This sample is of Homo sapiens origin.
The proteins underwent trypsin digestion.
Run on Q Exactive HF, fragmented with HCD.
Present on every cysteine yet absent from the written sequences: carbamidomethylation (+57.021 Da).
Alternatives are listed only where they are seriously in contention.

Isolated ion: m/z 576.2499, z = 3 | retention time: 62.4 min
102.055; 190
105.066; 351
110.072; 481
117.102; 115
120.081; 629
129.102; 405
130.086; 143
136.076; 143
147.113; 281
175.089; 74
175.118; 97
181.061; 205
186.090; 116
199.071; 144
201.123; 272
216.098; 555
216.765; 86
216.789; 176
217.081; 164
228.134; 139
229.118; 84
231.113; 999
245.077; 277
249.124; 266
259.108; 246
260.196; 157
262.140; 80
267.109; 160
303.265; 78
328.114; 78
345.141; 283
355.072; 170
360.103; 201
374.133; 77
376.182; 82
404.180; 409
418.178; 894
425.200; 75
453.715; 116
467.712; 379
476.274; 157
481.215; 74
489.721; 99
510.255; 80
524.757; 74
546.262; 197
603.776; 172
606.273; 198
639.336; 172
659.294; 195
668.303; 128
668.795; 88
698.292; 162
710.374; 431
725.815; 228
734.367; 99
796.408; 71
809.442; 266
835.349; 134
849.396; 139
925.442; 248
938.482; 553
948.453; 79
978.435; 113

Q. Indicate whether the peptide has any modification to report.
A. None to report.

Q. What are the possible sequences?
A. EFDEDLEDKTENDK
Confidence: very strong
Alternatives: n/a

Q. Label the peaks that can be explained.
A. 102.055 [a1]; 120.081 [imm. F]; 129.102 [y1-H2O]; 130.086 [y1-NH3]; 147.113 [y1]; 249.124 [a2]; 259.108 [b2-H2O]; 262.140 [y2]; 345.141 [internal-TEN]; 360.103 [internal-DED]; 374.133 [b3-H2O]; 376.182 [y3]; 425.200 [y7^2]; 489.721 [y8^2]; 546.262 [y9^2]; 603.776 [y10^2]; 606.273 [y5]; 659.294 [y11-H2O^2]; 668.303 [y11^2]; 725.815 [y12^2]; 734.367 [y6]; 849.396 [y7]; 978.435 [y8]